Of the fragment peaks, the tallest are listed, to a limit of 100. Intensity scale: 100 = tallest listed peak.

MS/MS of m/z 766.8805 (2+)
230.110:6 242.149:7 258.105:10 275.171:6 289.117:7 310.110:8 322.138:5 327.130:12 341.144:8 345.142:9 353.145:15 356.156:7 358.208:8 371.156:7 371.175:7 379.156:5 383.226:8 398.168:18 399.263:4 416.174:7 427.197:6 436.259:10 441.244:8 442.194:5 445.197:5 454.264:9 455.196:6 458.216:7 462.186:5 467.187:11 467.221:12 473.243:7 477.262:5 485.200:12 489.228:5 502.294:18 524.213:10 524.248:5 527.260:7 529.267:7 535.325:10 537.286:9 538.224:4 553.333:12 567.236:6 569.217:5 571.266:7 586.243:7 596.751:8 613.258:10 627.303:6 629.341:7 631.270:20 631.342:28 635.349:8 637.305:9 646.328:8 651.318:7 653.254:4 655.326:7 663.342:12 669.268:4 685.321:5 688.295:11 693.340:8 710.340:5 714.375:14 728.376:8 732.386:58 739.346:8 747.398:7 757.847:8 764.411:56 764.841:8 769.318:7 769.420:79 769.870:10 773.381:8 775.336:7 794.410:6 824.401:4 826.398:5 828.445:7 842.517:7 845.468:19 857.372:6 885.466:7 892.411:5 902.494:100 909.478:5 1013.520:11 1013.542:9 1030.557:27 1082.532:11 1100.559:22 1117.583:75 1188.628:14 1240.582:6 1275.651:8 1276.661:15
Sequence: AGESASQGLTENLQK
Certainty: very high, 99%
Chemical formula: C62H105N19O26
Backbone bonds with an ion: 10 of 14
Observed mass: 1531.746 Da
Order not fixed by the main ion series: A1-E3, N12-L13, Q14-K15
Fragment matches: a3 = 230.110, int. LQ = 242.149, b3 = 258.105, y2 = 275.171, b4-H2O = 327.130, b4 = 345.142, b5-H2O = 398.168, b5 = 416.174, b6-H2O = 485.200, y4 = 502.294, b7-H2O = 613.258, b7 = 631.270, y5 = 631.342, b8 = 688.295, y6-H2O = 714.375, y6 = 732.386, y7-NH3 = 828.445, y7 = 845.468, y8-NH3 = 885.466, y8 = 902.494, y9-NH3 = 1013.520, y9 = 1030.557, y10-NH3 = 1100.559, y10 = 1117.583, y11 = 1188.628, b13-H2O = 1240.582, y12 = 1275.651

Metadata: Origin (species): Arabidopsis thaliana. Sample conditions: extract: IgG bead affinity purification, in-gel tryptic digest. For digestion, trypsin was used. Instrument for these spectra: maXis.